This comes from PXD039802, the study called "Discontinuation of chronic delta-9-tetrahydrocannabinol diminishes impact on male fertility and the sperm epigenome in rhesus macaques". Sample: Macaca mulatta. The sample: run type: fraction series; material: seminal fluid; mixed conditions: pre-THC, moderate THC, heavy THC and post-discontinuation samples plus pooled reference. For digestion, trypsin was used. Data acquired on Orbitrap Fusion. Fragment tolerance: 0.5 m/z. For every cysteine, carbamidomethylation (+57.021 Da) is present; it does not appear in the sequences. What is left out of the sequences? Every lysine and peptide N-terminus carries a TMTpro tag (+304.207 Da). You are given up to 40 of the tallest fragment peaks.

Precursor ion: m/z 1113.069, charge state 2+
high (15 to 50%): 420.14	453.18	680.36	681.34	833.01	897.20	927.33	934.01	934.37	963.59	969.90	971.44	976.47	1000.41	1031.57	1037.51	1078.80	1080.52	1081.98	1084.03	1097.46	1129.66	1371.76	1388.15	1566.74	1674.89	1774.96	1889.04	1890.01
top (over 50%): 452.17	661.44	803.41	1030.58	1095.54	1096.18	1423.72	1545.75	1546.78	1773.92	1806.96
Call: DIQAAGGIVTAEDLN(deam)NYR (0.75)
Precursor neutral mass: 2224.123 Da
Assignments:
420.14,b1
452.17,y3
661.44,b3
680.36,y5
803.41,b5
1030.58,b8
1031.57,b8 isotope
1129.66,b9
1545.75,b13
1773.92,b15
1774.96,b15 isotope